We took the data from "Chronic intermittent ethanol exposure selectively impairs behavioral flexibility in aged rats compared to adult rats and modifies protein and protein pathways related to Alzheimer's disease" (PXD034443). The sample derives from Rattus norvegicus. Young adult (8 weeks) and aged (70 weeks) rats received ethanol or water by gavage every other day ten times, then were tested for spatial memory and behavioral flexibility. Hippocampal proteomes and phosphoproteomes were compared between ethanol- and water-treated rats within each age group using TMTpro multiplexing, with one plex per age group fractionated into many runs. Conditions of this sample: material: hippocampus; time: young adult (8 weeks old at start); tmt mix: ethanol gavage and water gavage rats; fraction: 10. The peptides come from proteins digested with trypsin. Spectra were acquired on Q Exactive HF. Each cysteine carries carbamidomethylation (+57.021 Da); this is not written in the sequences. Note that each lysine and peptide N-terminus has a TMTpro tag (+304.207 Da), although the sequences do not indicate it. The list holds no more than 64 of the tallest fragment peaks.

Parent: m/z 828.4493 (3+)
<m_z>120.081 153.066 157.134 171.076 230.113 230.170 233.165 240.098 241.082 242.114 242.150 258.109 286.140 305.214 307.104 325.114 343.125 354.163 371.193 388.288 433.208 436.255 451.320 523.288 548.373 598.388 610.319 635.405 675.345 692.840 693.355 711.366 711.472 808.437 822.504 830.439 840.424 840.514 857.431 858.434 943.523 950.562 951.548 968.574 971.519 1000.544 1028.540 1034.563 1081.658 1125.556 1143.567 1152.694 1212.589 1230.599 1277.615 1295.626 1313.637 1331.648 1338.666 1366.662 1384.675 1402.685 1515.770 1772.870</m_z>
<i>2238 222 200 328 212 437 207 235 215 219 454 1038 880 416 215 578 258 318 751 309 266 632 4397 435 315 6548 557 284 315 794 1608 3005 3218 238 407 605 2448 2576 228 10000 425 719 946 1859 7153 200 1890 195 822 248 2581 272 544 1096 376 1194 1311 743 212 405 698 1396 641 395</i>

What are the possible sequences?
* MSSTFIGN[Deamidated]STAIQELFK - 99%

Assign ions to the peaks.
immonium F	120.081
internal-QE-CO	230.113
internal-QE-H2O	240.098
internal-IQ	242.150
internal-QE	258.109
internal-IGN[Deamidated]	286.140
cleaved tag	305.214
internal-IQE	371.193
internal-FIGN[Deamidated]	433.208
b1+	436.255
y1+	451.320
b2+	523.288
y2+	598.388
b3+	610.319
b4-H2O+	693.355
b4+	711.366
y3+	711.472
y4-H2O+	822.504
a5+	830.439
b5-H2O+	840.424
y4+	840.514
b5+	858.434
a6+	943.523
y5-H2O+	950.562
y5-NH3+	951.548
y5+	968.574
b6+	971.519
a7+	1000.544
b7+	1028.540
y6+	1081.658
b8-H2O+	1125.556
b8+	1143.567
y7+	1152.694
b9-H2O+	1212.589
b9+	1230.599
b10-H2O+	1313.637
b10+	1331.648
b11-H2O+	1384.675
b11+	1402.685
b12+	1515.770
b14+	1772.870

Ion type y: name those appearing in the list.
y1, y2, y3, y4, y5, y6 and y7.